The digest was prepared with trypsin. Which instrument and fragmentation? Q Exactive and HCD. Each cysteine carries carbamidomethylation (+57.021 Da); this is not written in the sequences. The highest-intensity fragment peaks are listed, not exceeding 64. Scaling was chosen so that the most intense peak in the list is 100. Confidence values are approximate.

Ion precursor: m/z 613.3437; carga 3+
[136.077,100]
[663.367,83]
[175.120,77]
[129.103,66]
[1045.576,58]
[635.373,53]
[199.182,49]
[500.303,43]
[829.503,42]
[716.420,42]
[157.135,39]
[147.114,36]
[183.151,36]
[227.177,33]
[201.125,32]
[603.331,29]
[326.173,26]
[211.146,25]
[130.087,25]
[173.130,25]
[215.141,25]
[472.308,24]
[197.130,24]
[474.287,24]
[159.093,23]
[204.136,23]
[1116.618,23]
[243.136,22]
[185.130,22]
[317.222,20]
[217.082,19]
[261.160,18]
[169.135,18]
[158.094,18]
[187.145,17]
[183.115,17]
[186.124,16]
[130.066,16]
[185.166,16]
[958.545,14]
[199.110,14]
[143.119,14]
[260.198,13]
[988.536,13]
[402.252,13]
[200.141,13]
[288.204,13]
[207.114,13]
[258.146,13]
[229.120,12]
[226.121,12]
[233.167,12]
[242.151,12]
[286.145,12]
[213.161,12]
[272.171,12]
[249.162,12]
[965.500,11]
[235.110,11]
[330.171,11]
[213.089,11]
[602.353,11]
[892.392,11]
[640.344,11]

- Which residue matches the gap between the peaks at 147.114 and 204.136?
  A residue mass of 57.021, that of glycine (G), matches the observed gap of 57.022.

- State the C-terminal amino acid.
  It is lysine (K).

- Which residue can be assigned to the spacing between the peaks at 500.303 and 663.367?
  The interval measures 163.064 and matches tyrosine (Y), residue mass 163.063.

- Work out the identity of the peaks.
  y1 +K = 147.114, y2 +G = 204.136, y3 +I = 317.222, y6 +DGI = 602.353, y9 +DFT = 965.500, b4 = 500.303, b5 +Y = 663.367, b8 +PLD = 988.536, y1-H2O = 129.103, y1-NH3 = 130.087, y2-H2O = 186.124, a4 = 472.308, a5 = 635.373, DGI internal = 286.145, PLD internal = 326.173, Imm-Y = 136.077

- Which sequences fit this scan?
  RFPVYPLDFTDGIIGK (99%)